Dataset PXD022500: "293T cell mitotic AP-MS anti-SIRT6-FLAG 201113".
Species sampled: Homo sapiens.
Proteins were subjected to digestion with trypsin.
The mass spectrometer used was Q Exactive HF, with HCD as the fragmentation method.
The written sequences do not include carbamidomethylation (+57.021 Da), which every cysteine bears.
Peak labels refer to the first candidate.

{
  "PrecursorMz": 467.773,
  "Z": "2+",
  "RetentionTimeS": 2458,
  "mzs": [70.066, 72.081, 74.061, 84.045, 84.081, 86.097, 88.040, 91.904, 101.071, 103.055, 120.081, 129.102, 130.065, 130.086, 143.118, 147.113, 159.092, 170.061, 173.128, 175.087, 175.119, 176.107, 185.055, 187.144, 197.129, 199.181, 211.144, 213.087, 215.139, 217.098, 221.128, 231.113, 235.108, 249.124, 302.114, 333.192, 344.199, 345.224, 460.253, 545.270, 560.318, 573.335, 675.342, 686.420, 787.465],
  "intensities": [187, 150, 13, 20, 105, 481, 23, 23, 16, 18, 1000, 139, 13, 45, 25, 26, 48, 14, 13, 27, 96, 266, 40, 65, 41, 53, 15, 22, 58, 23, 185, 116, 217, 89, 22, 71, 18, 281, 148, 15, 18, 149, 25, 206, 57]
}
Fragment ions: y1 = 175.119, y3 = 345.224, y4 = 460.253, y5 = 573.335, y6 = 686.420, y7 = 787.465, b2 = 249.124, b2-H2O = 231.113, b3-H2O = 344.199, a2 = 221.128, internal TL-CO = 187.144, internal TL-H2O = 197.129, internal TL = 215.139, imm T = 74.061, imm L/I = 86.097, imm D = 88.040, imm F = 120.081
Putative peptide: FTLIDGIR (prob. 0.99)
PTMs: none
Explained intensity: 65%
Bonds covered: 6 of 7
Species: Homo sapiens
Neutral mass: 933.531 Da
Residues the ladder does not order: G6-I7